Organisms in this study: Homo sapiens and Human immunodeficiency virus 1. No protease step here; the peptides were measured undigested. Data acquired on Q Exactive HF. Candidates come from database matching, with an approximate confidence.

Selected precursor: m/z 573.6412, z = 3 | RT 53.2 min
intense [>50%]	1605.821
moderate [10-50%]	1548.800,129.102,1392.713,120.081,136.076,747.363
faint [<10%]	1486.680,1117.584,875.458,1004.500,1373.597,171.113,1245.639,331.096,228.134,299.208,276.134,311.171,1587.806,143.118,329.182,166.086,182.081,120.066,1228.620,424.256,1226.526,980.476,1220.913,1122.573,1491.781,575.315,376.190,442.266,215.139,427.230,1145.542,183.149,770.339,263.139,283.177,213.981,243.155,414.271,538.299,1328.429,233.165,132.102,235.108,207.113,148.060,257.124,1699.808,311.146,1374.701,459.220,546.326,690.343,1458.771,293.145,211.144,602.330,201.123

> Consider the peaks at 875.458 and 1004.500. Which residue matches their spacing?
Gap 129.042: glutamate (E), residue mass 129.043.

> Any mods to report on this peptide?
None.

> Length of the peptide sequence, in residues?
Number of residues: 16.

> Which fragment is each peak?
148.060: y1, 575.315: y5, 690.343: y6, 747.363: y7, 875.458: y8, 1004.500: y9, 1117.584: y10, 1245.639: y11, 1392.713: y12, 1491.781: y13, 1548.800: y14, 1605.821: y15, 171.113: b2, 228.134: b3, 602.330: b6, 1228.620: y11-17, 1374.701: y12-18, 1587.806: y15-18, 143.118: a2, 201.123: LS internal, 276.134: FQ internal, 120.081: immonium F

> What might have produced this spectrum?
1. LGGVFQLEKGDRLSAE (99%)

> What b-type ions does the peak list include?
b2, b3 and b6.

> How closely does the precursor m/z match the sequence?
The error is +1.1 ppm relative to the theoretical m/z of 573.6406.